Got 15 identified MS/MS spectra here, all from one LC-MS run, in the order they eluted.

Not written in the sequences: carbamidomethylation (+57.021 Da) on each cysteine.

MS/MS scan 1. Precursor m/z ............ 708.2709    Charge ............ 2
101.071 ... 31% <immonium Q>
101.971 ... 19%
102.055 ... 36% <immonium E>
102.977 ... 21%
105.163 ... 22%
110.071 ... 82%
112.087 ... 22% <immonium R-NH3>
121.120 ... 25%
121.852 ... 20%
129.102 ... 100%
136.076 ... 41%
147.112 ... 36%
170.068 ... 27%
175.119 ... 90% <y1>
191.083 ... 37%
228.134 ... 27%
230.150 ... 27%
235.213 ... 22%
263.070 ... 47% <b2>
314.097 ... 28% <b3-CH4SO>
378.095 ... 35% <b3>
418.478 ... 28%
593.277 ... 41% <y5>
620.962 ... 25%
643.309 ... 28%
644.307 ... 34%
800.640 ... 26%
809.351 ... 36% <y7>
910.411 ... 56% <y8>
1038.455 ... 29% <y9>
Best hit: M[Oxidation]DDQTSEASMER
Probability correct: 99%
Modifications: oxidation on M1
Formula: C52H86N16O26S2
Calculated monoisotopic mass: 1414.5341 Da
Bond coverage: 6 of 11
Protein's organism: Bordetella bronchiseptica

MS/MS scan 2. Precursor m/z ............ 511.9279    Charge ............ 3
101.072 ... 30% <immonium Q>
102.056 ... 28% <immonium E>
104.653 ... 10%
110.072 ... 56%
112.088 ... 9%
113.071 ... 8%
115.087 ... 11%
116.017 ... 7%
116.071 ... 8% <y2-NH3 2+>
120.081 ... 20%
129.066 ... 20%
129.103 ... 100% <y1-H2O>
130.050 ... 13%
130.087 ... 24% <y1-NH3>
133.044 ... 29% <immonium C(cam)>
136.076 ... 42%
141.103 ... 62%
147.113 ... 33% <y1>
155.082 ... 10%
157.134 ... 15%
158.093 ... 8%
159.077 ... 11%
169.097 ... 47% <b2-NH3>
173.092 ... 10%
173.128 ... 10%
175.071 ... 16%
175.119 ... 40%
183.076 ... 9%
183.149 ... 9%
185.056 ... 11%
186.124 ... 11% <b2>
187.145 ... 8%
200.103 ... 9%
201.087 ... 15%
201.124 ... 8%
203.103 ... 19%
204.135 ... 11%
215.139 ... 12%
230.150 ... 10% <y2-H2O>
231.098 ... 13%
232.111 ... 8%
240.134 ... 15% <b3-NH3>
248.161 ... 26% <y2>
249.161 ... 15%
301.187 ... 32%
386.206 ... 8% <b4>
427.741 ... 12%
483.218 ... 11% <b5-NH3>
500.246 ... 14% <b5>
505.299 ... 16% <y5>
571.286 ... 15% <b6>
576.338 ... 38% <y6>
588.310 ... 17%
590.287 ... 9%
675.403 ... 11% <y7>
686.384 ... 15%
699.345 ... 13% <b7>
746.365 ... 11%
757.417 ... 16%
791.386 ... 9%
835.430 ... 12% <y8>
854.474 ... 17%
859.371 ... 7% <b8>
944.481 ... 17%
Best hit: KGAENAQCVAGSITK
Probability correct: 99%
Modifications: only the fixed ones
Formula: C62H108N20O23S
Calculated monoisotopic mass: 1532.7617 Da
Bond coverage: 10 of 14
Protein's organism: Bordetella bronchiseptica

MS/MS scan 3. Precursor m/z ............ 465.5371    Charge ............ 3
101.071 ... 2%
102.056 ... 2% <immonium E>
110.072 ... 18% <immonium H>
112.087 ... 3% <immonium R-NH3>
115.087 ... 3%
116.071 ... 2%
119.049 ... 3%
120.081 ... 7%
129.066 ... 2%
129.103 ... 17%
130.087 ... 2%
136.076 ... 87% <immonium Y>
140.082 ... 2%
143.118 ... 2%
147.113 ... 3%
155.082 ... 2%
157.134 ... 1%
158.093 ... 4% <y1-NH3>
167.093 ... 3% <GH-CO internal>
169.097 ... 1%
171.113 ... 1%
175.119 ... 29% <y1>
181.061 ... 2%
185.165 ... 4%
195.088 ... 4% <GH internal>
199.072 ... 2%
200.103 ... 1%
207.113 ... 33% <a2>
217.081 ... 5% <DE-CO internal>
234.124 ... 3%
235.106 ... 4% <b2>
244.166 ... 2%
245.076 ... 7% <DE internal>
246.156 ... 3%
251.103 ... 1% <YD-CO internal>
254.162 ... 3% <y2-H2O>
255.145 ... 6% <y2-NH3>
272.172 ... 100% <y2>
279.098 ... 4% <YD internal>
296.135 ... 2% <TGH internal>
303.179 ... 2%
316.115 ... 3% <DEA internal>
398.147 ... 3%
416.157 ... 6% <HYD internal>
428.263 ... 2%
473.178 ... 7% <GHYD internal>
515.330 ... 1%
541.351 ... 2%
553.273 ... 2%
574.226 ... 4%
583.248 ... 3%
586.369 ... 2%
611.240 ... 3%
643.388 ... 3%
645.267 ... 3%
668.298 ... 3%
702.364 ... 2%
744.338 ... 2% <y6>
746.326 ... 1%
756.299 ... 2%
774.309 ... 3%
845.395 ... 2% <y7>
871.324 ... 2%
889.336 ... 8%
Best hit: AYDEATGHYDPR
Probability correct: 90%
Modifications: none
Formula: C60H83N17O22
Calculated monoisotopic mass: 1393.5899 Da
Bond coverage: 5 of 11
Protein's organism: Bordetella bronchiseptica

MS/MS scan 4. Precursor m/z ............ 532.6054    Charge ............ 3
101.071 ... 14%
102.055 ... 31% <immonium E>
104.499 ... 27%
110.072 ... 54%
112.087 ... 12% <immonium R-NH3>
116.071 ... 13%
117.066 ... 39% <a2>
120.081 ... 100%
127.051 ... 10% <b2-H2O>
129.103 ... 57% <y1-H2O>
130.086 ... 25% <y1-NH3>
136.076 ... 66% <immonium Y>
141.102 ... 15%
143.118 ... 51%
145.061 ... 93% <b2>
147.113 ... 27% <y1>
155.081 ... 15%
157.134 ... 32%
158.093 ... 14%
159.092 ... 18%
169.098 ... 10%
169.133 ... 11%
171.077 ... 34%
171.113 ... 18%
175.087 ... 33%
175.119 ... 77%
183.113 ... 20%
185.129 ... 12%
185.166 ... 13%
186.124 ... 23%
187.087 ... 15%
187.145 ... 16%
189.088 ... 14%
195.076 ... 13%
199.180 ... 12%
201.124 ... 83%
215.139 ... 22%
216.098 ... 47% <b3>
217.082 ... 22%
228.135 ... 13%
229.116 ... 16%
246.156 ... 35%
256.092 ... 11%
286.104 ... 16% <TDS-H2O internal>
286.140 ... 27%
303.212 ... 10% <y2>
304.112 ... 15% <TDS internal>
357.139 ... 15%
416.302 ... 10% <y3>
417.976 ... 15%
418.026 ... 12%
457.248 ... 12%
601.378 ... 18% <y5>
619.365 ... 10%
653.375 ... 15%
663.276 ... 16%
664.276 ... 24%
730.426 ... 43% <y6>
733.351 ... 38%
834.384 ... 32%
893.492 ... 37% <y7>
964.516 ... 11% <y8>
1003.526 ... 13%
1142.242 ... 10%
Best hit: SGALTDSAYENAIRK
Probability correct: 99%
Modifications: none
Formula: C67H110N20O25
Calculated monoisotopic mass: 1594.7951 Da
Bond coverage: 9 of 14
Protein's organism: Bordetella bronchiseptica

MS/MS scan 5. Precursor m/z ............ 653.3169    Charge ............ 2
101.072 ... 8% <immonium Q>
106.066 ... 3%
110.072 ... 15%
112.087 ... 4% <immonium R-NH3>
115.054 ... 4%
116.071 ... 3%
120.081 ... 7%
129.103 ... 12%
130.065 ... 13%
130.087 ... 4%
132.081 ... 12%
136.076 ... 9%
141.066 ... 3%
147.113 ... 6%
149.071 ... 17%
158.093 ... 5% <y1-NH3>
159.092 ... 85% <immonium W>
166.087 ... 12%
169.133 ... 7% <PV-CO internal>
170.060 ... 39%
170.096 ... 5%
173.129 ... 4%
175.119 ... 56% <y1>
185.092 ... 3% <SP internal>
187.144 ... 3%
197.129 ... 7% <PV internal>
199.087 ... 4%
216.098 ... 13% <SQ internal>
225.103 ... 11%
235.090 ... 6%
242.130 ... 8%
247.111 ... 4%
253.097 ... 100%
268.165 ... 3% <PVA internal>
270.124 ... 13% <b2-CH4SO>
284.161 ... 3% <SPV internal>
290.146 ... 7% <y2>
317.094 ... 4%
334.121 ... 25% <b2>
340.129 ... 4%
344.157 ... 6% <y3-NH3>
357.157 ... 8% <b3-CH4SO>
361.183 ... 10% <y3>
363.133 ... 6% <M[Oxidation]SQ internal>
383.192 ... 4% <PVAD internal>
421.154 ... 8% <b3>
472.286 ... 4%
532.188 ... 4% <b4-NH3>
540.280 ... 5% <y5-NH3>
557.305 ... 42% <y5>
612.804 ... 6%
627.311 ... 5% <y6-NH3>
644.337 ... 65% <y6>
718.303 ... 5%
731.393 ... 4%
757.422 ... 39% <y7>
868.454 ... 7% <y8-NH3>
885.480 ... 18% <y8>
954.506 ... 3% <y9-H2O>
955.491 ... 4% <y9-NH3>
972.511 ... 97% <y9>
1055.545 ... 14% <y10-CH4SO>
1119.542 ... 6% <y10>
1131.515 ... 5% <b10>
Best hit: WM[Oxidation]SQISPVADR
Probability correct: 99%
Modifications: oxidation on M2
Formula: C56H88N16O18S
Calculated monoisotopic mass: 1304.6183 Da
Bond coverage: 9 of 10
Protein's organism: Bordetella bronchiseptica

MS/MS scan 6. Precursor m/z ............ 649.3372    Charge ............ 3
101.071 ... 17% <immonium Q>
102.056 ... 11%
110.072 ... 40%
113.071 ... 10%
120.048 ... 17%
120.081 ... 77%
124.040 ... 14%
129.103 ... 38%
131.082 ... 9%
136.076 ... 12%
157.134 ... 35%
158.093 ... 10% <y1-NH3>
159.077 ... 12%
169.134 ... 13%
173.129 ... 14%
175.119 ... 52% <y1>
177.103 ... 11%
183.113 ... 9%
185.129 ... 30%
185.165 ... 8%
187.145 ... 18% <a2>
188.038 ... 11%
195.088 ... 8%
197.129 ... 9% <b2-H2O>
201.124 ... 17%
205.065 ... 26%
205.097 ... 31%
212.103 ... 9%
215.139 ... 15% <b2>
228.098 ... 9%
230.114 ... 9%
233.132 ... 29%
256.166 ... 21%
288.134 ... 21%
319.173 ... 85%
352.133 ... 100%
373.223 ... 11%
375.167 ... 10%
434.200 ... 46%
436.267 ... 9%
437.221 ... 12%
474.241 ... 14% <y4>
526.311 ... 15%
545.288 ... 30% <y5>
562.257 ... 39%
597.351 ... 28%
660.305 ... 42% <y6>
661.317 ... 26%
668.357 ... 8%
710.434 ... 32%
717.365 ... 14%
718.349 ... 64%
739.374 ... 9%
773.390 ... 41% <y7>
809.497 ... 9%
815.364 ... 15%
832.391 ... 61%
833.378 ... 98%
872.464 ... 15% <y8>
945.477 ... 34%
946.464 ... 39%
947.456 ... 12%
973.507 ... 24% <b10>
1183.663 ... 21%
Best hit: LTGSGTQTQVTVLDANGQR
Probability correct: 90%
Modifications: none
Formula: C79H136N26O31
Calculated monoisotopic mass: 1944.9865 Da
Bond coverage: 8 of 18
Protein's organism: Bordetella bronchiseptica
Likely also present: ALAAHGLKPGGYVLATIHR [z=3] - b2 185.13, b3 256.17, y4 526.31, y5 597.35, y6 710.43, y7 809.50, y11 1183.66

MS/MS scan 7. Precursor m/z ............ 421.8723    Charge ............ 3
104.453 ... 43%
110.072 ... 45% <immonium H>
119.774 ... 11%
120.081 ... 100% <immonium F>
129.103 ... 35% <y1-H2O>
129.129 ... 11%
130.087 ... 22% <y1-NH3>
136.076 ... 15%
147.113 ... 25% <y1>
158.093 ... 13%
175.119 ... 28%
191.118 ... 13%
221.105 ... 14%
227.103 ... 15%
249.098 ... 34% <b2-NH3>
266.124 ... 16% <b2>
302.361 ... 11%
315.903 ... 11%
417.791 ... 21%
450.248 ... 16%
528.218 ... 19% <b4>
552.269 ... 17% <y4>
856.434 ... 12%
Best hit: HQFDLAFEEK
Probability correct: 90%
Modifications: none
Formula: C58H82N14O18
Calculated monoisotopic mass: 1262.5932 Da
Bond coverage: 4 of 9
Protein's organism: Bordetella bronchiseptica

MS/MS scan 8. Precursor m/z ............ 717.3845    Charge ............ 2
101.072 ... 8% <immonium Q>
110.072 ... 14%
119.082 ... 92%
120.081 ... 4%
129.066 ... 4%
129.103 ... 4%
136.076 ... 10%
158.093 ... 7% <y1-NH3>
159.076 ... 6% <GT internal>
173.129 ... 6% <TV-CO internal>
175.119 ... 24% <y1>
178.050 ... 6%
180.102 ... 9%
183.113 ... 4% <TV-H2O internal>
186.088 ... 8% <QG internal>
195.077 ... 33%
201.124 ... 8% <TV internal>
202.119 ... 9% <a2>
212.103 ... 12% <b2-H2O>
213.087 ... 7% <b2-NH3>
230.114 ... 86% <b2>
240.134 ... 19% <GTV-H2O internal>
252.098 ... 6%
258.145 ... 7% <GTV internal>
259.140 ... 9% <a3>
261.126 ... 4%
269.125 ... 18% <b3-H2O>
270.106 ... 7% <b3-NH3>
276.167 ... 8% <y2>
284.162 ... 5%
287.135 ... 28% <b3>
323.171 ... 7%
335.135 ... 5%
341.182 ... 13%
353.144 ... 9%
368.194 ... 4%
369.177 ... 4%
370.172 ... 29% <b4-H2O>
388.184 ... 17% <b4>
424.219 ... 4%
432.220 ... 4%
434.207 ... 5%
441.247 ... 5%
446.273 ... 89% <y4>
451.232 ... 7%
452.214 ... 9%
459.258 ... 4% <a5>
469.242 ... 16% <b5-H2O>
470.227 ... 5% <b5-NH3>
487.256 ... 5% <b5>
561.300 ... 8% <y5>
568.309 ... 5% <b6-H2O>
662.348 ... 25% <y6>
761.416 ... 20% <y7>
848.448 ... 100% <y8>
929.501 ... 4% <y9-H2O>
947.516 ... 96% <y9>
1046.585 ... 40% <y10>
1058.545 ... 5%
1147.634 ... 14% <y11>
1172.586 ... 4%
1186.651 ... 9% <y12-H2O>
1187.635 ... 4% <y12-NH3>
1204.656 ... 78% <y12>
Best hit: TQGTVVSVTDGITR
Probability correct: 99%
Modifications: none
Formula: C59H104N18O23
Calculated monoisotopic mass: 1432.7522 Da
Bond coverage: 11 of 13
Protein's organism: Bordetella bronchiseptica

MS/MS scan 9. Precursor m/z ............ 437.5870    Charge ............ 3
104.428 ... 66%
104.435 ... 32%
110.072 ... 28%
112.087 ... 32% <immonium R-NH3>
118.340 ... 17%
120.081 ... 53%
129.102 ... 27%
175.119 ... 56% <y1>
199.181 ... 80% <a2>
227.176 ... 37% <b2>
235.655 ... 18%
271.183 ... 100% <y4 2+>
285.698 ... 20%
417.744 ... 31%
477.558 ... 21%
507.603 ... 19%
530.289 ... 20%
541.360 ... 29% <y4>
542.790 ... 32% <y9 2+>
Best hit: ILVVDDDPRLR
Probability correct: 90%
Modifications: none
Formula: C57H99N17O18
Calculated monoisotopic mass: 1309.7354 Da
Bond coverage: 3 of 10
Protein's organism: Bordetella bronchiseptica

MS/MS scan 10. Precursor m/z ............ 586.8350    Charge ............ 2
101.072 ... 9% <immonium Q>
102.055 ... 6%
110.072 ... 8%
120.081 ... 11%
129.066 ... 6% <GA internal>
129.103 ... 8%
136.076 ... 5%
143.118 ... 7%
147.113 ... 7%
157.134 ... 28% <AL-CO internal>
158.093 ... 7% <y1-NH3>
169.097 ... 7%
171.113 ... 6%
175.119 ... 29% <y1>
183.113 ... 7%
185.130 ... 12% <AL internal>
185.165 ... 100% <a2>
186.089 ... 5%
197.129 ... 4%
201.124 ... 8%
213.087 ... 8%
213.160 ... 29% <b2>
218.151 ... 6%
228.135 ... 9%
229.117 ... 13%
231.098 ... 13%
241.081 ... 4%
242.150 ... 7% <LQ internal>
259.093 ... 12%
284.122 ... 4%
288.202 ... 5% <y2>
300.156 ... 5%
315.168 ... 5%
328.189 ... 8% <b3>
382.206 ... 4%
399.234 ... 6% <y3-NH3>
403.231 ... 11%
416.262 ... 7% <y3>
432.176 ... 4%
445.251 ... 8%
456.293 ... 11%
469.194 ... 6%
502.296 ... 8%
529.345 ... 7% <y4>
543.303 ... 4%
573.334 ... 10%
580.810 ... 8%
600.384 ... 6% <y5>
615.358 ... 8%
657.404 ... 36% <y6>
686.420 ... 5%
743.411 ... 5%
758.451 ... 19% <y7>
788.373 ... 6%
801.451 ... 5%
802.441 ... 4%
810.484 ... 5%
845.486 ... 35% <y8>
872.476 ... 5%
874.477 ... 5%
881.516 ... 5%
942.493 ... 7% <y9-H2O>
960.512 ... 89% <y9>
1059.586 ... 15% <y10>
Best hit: IVDSTGALQLR
Probability correct: 99%
Modifications: none
Formula: C50H89N15O17
Calculated monoisotopic mass: 1171.6561 Da
Bond coverage: 10 of 10
Protein's organism: Bordetella bronchiseptica

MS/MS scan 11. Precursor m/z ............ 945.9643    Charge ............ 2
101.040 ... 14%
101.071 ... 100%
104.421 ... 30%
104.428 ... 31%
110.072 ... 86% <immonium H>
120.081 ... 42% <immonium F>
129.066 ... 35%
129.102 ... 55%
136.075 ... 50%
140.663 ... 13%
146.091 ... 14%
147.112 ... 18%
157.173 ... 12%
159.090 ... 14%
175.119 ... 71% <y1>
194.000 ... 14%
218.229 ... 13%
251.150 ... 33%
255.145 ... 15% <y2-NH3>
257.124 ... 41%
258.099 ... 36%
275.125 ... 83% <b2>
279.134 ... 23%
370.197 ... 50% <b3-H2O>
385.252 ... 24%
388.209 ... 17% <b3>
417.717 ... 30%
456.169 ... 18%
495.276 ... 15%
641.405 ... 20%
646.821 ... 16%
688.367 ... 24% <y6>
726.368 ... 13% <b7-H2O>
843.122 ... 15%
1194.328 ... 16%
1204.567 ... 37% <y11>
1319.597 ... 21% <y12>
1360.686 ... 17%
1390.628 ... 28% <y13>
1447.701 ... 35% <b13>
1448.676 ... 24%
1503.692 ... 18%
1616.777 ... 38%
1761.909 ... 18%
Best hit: HHLLADGCAVEPFATPR
Probability correct: 99%
Modifications: only the fixed ones
Formula: C83H127N25O24S
Calculated monoisotopic mass: 1889.9207 Da
Bond coverage: 8 of 16
Protein's organism: Bordetella bronchiseptica

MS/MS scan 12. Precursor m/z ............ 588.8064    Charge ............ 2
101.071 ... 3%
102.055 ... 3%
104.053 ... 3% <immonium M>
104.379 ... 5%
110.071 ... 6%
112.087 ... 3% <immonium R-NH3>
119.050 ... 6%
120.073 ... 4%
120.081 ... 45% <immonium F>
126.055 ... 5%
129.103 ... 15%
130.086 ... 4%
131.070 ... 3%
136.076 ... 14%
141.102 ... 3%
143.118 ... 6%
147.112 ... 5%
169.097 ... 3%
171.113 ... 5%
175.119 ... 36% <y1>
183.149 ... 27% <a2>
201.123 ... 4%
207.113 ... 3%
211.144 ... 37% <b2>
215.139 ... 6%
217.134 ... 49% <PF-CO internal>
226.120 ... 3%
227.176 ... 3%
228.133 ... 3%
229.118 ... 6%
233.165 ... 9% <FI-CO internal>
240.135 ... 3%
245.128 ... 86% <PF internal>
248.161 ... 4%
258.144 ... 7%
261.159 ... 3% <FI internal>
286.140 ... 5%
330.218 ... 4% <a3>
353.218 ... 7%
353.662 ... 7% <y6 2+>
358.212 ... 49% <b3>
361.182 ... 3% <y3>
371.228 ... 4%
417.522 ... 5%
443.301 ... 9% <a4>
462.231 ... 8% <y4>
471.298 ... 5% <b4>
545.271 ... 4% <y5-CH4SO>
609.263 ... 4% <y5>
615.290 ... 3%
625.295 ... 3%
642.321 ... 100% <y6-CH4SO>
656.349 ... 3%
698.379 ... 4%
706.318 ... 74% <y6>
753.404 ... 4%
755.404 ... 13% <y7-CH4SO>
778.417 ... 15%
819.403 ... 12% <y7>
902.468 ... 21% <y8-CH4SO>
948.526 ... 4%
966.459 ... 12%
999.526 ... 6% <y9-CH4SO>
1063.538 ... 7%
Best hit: LPFIPM[Oxidation]TADR
Probability correct: 99%
Modifications: oxidation on M6
Formula: C53H85N13O15S
Calculated monoisotopic mass: 1175.6009 Da
Bond coverage: 7 of 9
Protein's organism: Bordetella bronchiseptica

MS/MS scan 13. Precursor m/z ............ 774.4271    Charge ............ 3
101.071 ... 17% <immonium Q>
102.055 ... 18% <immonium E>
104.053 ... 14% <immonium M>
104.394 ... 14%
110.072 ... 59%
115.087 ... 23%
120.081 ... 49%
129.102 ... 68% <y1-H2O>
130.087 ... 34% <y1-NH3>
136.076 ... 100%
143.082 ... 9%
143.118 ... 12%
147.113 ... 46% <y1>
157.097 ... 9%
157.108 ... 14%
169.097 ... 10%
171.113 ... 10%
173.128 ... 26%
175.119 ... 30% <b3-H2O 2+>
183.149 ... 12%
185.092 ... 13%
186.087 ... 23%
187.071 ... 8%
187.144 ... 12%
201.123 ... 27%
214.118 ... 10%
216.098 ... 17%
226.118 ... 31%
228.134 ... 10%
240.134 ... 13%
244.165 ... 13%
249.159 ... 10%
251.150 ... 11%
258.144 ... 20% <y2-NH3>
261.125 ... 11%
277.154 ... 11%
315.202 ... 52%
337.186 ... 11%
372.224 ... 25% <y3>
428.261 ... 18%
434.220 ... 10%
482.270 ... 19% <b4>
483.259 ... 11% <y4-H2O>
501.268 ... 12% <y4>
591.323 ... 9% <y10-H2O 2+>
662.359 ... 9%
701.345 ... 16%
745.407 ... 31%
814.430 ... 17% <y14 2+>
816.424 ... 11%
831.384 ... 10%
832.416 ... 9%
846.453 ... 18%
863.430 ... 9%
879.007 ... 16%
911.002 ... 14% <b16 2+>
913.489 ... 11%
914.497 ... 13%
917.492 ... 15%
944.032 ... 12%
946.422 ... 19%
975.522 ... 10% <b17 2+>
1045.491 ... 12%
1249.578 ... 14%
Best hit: RPIDVISANRPIM[Oxidation]ILDEPQK
Probability correct: 90%
Modifications: oxidation on M13
Formula: C101H173N29O31S
Calculated monoisotopic mass: 2320.2573 Da
Bond coverage: 5 of 19
Protein's organism: Bordetella bronchiseptica

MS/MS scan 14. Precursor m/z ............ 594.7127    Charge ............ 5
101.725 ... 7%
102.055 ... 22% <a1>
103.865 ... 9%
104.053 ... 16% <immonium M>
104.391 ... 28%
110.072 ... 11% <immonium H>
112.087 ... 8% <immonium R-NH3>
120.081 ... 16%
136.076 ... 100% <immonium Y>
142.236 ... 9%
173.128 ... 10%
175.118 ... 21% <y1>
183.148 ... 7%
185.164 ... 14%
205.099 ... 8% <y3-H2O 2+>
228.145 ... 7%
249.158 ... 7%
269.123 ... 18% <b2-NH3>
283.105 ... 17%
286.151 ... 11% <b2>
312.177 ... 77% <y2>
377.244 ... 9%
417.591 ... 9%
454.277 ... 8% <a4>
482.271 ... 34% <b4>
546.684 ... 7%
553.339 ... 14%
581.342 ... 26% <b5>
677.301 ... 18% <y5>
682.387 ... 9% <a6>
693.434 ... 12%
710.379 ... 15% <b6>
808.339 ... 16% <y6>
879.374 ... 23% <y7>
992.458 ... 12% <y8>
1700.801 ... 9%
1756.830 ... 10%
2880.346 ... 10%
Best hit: ERPVVENGQIVIRPINYLAMSYDHR
Probability correct: 90%
Modifications: none
Formula: C131H209N39O38S
Calculated monoisotopic mass: 2968.5341 Da
Bond coverage: 10 of 24
Protein's organism: Bordetella bronchiseptica

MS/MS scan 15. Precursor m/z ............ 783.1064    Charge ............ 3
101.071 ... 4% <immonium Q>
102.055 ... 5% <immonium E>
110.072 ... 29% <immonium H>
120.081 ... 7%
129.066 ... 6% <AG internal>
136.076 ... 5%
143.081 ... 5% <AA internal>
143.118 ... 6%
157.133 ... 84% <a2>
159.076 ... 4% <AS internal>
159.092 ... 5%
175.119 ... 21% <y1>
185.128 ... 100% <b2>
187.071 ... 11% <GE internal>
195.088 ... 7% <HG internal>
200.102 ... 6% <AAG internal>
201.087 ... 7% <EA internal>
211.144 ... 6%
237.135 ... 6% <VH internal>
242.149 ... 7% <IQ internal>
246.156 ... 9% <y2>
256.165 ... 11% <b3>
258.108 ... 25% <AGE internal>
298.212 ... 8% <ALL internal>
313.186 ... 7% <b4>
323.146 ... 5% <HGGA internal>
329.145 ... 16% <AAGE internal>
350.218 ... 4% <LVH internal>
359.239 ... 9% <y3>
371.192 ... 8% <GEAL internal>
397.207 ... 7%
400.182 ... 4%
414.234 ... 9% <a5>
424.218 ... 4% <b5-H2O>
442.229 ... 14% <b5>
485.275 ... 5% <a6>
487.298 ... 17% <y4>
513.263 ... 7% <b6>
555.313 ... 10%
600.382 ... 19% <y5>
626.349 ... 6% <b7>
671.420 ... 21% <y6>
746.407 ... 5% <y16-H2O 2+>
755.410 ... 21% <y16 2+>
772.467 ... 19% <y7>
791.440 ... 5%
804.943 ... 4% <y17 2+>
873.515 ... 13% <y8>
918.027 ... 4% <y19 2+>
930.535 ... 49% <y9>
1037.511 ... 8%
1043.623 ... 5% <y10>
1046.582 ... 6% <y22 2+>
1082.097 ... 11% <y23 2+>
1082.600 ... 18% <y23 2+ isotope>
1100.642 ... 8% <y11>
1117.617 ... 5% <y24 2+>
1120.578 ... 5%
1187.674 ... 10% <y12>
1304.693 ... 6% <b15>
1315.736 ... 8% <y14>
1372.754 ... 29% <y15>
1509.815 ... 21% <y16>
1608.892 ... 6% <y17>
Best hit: LAAGEALLVHGGASGIGTTAIQLAR
Probability correct: 99%
Modifications: none
Formula: C102H175N31O32
Calculated monoisotopic mass: 2346.3019 Da
Bond coverage: 23 of 24
Protein's organism: Bordetella bronchiseptica

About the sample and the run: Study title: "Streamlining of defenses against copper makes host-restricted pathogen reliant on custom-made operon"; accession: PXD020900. The sample derives from Bordetella bronchiseptica. Experimental condition: material: cells; medium: Stainer-Scholte medium. Protease for the digest: trypsin. Data acquired on Q Exactive.